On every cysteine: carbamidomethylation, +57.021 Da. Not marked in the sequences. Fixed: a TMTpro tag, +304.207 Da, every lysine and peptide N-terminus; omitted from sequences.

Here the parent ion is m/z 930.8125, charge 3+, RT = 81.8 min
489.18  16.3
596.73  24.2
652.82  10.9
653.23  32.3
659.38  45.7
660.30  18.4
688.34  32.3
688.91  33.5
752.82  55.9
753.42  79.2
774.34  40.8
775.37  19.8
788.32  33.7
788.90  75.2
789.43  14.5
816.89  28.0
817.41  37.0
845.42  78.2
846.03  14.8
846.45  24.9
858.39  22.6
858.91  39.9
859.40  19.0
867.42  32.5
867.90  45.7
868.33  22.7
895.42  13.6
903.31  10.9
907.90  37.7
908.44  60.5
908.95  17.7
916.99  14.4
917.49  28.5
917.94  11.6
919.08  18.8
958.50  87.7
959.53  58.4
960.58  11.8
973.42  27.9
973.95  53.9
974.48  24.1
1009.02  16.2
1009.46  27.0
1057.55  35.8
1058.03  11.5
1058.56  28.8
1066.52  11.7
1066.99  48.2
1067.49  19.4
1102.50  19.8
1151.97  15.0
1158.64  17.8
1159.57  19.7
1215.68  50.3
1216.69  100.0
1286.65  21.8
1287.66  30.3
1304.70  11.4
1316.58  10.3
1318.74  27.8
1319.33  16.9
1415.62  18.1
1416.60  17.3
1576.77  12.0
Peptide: VRDEESGNIAEAGTVLADAVEAGGR (99%)
Elemental formula: C109[13C]7H193N33[15N]2O44; Calculated mass: 2789.4116 Da; Precursor error: +1.5 ppm; Bonds covered: 12 of 24; Protein's organism: Streptomyces formicae; Residues whose order the peaks leave open: V1-I9, E21-R25
Explained peaks: 489.18 is y5; 652.82 is b9++; 659.38 is y7; 660.30 is y7 isotope; 688.34 is b10++; 752.82 is b11++; 774.34 is y8; 775.37 is y8 isotope; 788.32 is b12++; 817.41 is b13++; 845.42 is y9; 858.39 is b14-H2O++; 867.90 is b14++; 916.99 is b15++; 958.50 is y10; 959.53 is y10 isotope; 973.95 is b16++; 1009.46 is b17++; 1057.55 is y11; 1066.99 is b18++; 1102.50 is b19++; 1151.97 is b20++; 1158.64 is y12; 1215.68 is y13; 1286.65 is y14; 1287.66 is b9-NH3; 1304.70 is b9; 1415.62 is y15; 1416.60 is y15 isotope

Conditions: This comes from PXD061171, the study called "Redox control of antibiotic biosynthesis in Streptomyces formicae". Organism of origin: Streptomyces formicae. Proteins were proteolysed with trypsin. Spectra were recorded on Orbitrap Eclipse using CID fragmentation. MS2 resolution: low (0.5 m/z tolerance).